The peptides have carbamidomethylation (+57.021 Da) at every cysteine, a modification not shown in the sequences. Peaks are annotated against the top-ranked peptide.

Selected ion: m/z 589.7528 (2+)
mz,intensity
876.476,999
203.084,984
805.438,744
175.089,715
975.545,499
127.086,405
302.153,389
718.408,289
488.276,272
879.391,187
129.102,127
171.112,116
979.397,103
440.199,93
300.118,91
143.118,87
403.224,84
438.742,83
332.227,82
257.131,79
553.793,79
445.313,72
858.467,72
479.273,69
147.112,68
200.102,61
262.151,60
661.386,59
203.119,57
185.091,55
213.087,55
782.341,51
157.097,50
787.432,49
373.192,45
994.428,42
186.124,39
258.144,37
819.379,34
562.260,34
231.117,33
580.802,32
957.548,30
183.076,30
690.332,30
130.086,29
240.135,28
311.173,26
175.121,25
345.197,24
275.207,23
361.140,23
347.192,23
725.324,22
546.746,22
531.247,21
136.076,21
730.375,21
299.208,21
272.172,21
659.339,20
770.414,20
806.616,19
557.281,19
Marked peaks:
ion	m/z
y1 +R	175.121
y2 +S	262.151
y5 +AND	562.260
y6 +Y	725.324
y7 +G	782.341
y8 +P	879.391
y8++	440.199
y9 +D	994.428
b2 +SP	185.091
b3 +D	300.118
a2	157.097
imm. Y	136.076
Call: SPDPGYANDSR (probable)
PTMs: none; Calculated mass: 1177.5000 Da; Share of listed intensity explained: 9%; Residues the ladder does not order: S1-P2, A7-D9
Probable co-eluting peptide: AMVASGSELGKK, 2+, precursor 589.31. Ions: y1 147.112, b2 203.084, y2 275.207, b3 302.153, y3 332.227, b4 373.192, y4 445.313, y6 661.386, y7 718.408, y8 805.438, y9 876.476, y10 975.545

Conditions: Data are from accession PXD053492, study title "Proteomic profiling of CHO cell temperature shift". Sample species: Cricetulus griseus. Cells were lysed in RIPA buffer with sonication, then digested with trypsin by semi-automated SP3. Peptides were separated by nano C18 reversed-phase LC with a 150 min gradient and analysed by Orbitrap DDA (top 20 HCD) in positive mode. Conditions of this sample: strain: CHO-K1 (monoclonal antibody producing); material: cells; medium: SFM-II; treatment: 37 °C (no shift). The protein sample was treated with trypsin for digestion. Fragment spectra were generated by HCD and measured on Orbitrap Eclipse.